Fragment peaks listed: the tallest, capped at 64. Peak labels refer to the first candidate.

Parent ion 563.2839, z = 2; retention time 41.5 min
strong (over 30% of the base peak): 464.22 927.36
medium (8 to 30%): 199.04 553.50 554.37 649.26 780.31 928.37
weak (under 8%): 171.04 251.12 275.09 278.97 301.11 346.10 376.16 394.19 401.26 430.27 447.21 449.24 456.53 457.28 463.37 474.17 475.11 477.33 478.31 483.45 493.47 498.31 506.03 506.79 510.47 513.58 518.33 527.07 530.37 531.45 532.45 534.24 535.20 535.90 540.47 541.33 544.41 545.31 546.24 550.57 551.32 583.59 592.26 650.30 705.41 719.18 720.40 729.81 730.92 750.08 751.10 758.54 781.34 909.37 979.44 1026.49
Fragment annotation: 376.16 (y(4)+), 534.24 (y(6)+ +SA), 649.26 (y(7)+ +D), 780.31 (y(8)+ +M), 927.36 (y(9)+ +F), 464.22 (y(9)++), 199.04 (b(2)+ +VV), 346.10 (b(3)+ +F), 477.33 (b(4)+ +M), 592.26 (b(5)+ +D), 171.04 (a(2)+), 449.24 (a(4)+), 478.31 (b(4)+ M+1), 535.20 (y(6)+ M+1), 650.30 (y(7)+ M+1), 781.34 (y(8)+ M+1), 928.37 (y(9)+ M+1)
Proposed peptide: VVFMDSATGAK (prob. 0.99)
PTMs: none | Elemental formula: C49H80N12O16S | Calculated monoisotopic mass: 1124.5536 Da | Precursor mass error: -0.3 ppm | Backbone bonds with an ion: 5 of 10 | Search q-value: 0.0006 | Observed mass: 1124.553 Da

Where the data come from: Digestion was done with trypsin. Fragment spectra were generated by CID and measured on LTQ Orbitrap Velos. Fragment tolerance: 0.5 m/z.